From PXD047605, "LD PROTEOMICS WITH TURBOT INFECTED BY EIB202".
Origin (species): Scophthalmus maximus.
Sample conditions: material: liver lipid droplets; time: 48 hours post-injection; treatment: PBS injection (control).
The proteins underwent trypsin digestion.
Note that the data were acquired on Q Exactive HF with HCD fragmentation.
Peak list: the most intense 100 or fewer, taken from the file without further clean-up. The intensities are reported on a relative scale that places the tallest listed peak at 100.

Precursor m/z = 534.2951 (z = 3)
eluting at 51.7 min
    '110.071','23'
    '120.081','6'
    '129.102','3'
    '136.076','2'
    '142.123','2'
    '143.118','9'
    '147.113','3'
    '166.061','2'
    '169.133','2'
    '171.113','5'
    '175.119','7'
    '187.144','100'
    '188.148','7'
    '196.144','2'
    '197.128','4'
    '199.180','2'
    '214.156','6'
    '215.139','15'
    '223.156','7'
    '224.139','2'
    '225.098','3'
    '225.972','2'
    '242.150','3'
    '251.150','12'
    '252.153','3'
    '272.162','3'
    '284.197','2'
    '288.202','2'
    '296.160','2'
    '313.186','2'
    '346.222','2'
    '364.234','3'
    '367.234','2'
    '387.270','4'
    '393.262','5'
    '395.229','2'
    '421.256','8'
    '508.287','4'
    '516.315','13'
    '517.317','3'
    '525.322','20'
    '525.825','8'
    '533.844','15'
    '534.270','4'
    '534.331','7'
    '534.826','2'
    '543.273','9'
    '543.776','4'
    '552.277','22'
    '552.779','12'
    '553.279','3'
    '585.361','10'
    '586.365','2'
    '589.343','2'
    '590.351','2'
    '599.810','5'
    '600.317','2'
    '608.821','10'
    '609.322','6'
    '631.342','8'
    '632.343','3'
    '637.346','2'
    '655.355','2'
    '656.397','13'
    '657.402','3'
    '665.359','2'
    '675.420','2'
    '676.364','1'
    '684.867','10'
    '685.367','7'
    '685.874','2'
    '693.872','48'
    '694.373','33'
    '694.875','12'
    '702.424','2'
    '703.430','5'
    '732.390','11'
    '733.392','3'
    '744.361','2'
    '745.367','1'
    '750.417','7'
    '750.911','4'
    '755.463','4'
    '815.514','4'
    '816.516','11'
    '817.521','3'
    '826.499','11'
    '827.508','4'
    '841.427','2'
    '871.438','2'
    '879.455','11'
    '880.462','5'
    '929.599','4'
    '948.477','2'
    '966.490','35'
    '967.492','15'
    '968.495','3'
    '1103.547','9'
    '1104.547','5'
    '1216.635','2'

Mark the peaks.
y1 +R 175.119, y2 +I 288.202, y3 +V 387.270, y4 +E 516.315, y5 +N[Deamidated] 631.342, y6 +T 732.390, y7 +F 879.455, y8 +S 966.490, y9 +H 1103.547, y9 2+ 552.277, y10 +L 1216.635, y10 2+ 608.821, y11 2+ +I 665.359, y12 2+ +G 693.872, y13 2+ +L 750.417, b2 +TL 215.139, b3 +G 272.162, y8-H2O 948.477, y9-H2O 2+ 543.273, y10-H2O 2+ 599.810, y12-H2O 2+ 684.867, b2-H2O 197.128, b4-H2O 367.234, a2 187.144, int. LG-CO 143.118, int. LG 171.113, int. LH-CO 223.156, int. HS 225.098, int. LH 251.150, int. LGI 284.197, int. ILH 364.234, int. GILH 421.256, imm. H 110.071, imm. F 120.081, a2 iso1 188.148, int. LH iso1 252.153, y4 iso1 517.317, y9-H2O 2+ iso1 543.776, y9 2+ iso1 552.779, y9 2+ iso2 553.279, y10-H2O 2+ iso1 600.317, y10 2+ iso1 609.322, y5 iso1 632.343, y12-H2O 2+ iso1 685.367, y12-H2O 2+ iso2 685.874, y12 2+ iso1 694.373, y12 2+ iso2 694.875, y6 iso1 733.392, y13 2+ iso1 750.911, y7 iso1 880.462, y8 iso1 967.492, y8 iso2 968.495, y9 iso1 1104.547

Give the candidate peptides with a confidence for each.
TLGILHSFTN[Deamidated]EVIR
Probability correct: 99%

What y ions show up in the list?
y1, y2, y3, y4, y5, y6, y7, y8, y9, y10, y11, y12 and y13.